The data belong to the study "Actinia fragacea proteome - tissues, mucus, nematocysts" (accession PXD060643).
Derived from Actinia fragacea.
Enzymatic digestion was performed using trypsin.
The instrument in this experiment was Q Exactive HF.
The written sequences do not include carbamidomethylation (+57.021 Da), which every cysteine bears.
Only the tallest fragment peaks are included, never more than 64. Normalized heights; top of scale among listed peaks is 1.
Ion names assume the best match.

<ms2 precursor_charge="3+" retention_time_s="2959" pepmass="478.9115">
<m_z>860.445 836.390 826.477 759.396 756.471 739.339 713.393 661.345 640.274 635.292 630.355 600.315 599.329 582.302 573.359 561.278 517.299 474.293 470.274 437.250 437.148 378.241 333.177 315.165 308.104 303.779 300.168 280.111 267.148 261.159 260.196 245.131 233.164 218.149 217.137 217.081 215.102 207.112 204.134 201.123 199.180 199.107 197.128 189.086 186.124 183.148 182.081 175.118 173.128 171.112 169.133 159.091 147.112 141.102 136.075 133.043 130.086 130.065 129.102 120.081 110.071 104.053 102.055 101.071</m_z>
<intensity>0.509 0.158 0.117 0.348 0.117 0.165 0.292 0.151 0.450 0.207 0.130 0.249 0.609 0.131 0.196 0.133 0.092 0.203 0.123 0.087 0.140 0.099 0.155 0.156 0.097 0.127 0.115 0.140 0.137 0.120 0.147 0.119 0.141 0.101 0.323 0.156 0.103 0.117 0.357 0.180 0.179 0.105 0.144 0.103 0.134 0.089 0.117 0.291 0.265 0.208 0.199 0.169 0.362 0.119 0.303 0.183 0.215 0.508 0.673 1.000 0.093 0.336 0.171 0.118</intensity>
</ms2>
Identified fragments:
ion	m/z
y(1) +K	147.112
y(2) +G	204.134
y(3) +E	333.177
y(5) +CF	640.274
y(6) +V	739.339
y(7) +P	836.390
b(5)	599.329
b(5)++	300.168
y(1)-H2O	129.102
y(1)-NH3	130.086
y(2)-H2O	186.124
y(3)-H2O	315.165
b(5)-NH3	582.302
int. CFE	437.148
immonium E	102.055
immonium F	120.081
immonium C(cam)	133.043
immonium W	159.091
Ranking:
  KLNWGPVCFEGK (confidence 0.99)
PTMs: only the fixed ones; Calculated monoisotopic mass: 1433.7126 Da; Precursor mass error: +0.1 ppm; Explained intensity: 39%; Bond coverage: 6 of 11; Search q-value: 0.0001; Protein match: Uncharacterized protein LOC116302086 (LOC116302086, A0A6P8IJR2); Location: 32-43; Neutral mass: 1433.713 Da